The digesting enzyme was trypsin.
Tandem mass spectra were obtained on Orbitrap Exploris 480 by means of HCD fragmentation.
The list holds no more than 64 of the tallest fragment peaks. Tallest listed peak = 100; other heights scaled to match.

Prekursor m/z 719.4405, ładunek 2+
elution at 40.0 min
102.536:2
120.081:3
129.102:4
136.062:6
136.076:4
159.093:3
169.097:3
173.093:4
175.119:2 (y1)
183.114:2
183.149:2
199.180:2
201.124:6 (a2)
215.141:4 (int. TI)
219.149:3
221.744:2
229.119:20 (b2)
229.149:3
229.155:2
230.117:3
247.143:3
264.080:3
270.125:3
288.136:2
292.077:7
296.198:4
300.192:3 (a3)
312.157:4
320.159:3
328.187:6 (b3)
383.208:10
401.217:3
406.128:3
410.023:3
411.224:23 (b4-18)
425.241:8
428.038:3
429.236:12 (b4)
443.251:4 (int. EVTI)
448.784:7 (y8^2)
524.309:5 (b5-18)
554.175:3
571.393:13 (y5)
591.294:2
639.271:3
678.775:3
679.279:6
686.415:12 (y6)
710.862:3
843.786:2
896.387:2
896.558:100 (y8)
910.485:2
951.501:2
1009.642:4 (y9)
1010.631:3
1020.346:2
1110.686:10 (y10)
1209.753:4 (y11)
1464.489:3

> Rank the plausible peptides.
VEVTIPIN(+0.98)GIILR
Confidence: very high, 98%

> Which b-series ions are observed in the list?
b2, b3 and b4.